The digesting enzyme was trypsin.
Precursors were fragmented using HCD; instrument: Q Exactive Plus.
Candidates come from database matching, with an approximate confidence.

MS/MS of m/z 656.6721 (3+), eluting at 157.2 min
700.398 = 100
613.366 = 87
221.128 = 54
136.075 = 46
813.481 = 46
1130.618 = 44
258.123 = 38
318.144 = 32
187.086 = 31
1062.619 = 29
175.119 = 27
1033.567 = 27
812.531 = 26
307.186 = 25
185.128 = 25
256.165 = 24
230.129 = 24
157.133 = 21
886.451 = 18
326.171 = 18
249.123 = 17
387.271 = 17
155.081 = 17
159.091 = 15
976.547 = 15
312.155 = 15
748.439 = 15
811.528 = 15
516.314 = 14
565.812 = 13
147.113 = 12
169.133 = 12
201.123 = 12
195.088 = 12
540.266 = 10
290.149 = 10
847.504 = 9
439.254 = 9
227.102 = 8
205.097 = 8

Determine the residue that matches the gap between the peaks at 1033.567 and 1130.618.
The gap comes to 97.051. The residue that fits is proline (P), residue mass 97.053.

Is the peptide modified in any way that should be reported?
None.

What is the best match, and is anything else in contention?
AWFGFAGTPGYLSPEVLR, high, 99%

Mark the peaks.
{"136.08": "Imm-Y", "155.08": "internal PG", "159.09": "Imm-W", "175.12": "y1", "201.12": "internal LS", "205.10": "internal FG", "227.10": "internal PE", "230.13": "a2", "258.12": "b2", "307.19": "y5^2", "318.14": "internal PGY", "326.17": "internal PEV", "387.27": "y3", "439.25": "internal PEVL", "516.31": "y4", "565.81": "y10^2", "613.37": "y5", "700.40": "y6", "813.48": "y7", "976.55": "y8", "1033.57": "y9", "1130.62": "y10"}